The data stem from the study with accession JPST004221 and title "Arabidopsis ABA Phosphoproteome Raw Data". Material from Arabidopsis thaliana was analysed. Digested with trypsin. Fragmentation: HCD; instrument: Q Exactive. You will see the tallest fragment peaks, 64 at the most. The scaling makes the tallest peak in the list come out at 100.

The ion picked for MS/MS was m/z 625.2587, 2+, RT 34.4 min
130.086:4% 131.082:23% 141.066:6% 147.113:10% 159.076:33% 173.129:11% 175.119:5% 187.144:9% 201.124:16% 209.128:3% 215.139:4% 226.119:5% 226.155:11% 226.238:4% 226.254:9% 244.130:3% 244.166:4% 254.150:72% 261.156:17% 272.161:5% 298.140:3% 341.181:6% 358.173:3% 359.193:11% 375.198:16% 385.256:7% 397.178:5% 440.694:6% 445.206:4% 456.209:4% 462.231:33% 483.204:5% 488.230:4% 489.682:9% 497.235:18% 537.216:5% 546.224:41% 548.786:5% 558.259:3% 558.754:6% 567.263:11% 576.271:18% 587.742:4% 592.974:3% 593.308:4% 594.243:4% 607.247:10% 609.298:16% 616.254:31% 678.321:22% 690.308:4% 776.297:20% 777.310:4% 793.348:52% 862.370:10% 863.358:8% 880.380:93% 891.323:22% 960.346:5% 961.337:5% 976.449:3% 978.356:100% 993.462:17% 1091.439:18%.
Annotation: 147.113 [y1 +K], 261.156 [y2 +N], 375.198 [y3 +N], 462.231 [y4 +S], 609.298 [y5 +F], 776.297 [y6 +S[+79.9663]], 891.323 [y7 +D], 978.356 [y8 +S], 489.682 [y8^2], 1091.439 [y9 +L], 546.224 [y9^2], 159.076 [b2 +GT], 272.161 [b3 +L], 359.193 [b4 +S], 130.086 [y1-17], 244.130 [y2-17], 358.173 [y3-17], 445.206 [y4-17], 678.321 [y6-98], 793.348 [y7-98], 397.178 [y7-98^2], 880.380 [y8-98], 960.346 [y8-18], 961.337 [y8-17], 440.694 [y8-98^2], 993.462 [y9-98], 497.235 [y9-98^2], 537.216 [y9-18^2], 587.742 [y10-18^2], 141.066 [b2-18], 254.150 [b3-18], 341.181 [b4-18], 456.209 [b5-18], 690.308 [b7-98], 131.082 [a2], 244.166 [a3], 576.271 [parent-98^2], 616.254 [parent-18^2], 173.129 [int. LS-28], 187.144 [int. TL-28], 201.124 [int. LS], 215.139 [int. TL]
First choice: GTLSDS[+79.9663]FSNNK, firm, 99%
Theoretical neutral mass: 1248.5024 Da
Precursor mass error: +0.4 ppm
Matched intensity: 86%
Bond coverage: 9 of 10
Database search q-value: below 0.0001
Measured neutral mass: 1248.503 Da